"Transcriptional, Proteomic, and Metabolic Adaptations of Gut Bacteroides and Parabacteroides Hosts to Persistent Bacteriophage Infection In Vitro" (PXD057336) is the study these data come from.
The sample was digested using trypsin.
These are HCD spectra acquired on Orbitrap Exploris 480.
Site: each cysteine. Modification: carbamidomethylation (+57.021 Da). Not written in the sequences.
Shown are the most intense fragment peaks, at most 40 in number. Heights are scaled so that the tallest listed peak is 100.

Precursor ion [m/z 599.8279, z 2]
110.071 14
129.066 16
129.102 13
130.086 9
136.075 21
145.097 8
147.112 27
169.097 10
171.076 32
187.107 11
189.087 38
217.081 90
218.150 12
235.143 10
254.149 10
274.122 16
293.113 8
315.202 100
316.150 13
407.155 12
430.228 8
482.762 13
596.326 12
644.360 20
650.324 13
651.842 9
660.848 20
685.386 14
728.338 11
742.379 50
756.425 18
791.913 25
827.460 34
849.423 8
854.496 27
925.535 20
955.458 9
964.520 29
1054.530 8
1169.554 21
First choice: ICAPIPAESIK
Confidence: high
Competing matches: n/a
PTMs: only the fixed ones
Chemical formula: C53H91N13O16S
Monoisotopic mass: 1197.6427 Da
Precursor mass error: -1.2 ppm
Intensity explained: 16%
Cleavages seen: 4 of 10
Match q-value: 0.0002
Observed mass: 1197.641 Da
Stretches of unproven order: I1-C2, P4-I5, P6-I10
Fragment annotation: y8 = 854.50, y1 = 147.11, y6 = 644.36, y9 = 925.54, b2 = 274.12, y1-H2O = 129.10, y1-NH3 = 130.09
Further peaks fit a co-eluting peptide: TDVYENLHAAGVVDPAK/3 at m/z 600.30, with b2 = 217.08, y2 = 218.15, y3 = 315.20, b3 = 316.15, y4 = 430.23, y7 = 685.39, y8 = 756.43, y9 = 827.46, y10 = 964.52